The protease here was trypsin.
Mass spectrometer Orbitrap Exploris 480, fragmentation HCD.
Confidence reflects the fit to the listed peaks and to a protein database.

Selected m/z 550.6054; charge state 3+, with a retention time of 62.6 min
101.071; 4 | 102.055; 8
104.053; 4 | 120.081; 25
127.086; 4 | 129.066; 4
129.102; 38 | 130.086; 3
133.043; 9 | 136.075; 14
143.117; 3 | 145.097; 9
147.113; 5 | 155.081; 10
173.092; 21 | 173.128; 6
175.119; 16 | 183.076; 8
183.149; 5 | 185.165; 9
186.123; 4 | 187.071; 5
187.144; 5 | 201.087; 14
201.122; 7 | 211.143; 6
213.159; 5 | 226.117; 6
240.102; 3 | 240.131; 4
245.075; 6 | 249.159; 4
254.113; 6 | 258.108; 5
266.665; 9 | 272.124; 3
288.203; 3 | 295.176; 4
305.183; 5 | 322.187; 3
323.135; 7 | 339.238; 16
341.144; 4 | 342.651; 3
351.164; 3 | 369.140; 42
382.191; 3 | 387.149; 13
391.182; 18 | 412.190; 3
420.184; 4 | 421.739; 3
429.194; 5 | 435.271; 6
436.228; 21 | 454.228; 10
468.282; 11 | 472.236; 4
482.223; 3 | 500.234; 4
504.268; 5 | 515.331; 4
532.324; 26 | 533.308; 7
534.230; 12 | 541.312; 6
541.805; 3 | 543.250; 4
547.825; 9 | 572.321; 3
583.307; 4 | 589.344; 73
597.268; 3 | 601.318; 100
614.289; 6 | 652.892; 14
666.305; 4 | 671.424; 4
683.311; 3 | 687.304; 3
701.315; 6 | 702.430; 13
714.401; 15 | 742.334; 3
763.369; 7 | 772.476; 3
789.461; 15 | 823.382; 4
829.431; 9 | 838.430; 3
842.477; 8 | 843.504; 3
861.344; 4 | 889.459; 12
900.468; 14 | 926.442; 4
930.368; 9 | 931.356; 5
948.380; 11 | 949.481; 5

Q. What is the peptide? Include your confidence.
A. AKDNNASC(cam)SIGPFIR (firm)

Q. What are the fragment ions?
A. 589.344 is y5 | 532.324 is y4 | 120.081 is F immonium | 175.119 is y1 | 789.461 is y7 | 702.430 is y6 | 948.380 is b9 | 930.368 is b9-18 | 266.665 is y4(2+) | 133.043 is C(cam) immonium | 435.271 is y3 | 614.289 is b6 | 701.315 is b7 | 931.356 is b9-17 | 949.481 is y8 | 543.250 is b5 | 295.176 is y5(2+) | 861.344 is b8 | 342.651 is b7-17(2+) | 572.321 is y5-17 | 288.203 is y2 | 683.311 is b7-18 | 351.164 is b7(2+) | 272.124 is b5(2+) | 597.268 is b6-17
Probable co-eluting peptide: EAADIPLKED (2+, m/z 550.78): 201.087 is b2 | 387.149 is b4 | 391.182 is y3 | 500.234 is b5 | 504.268 is y4 | 601.318 is y5 | 714.401 is y6 | 829.431 is y7 | 900.468 is y8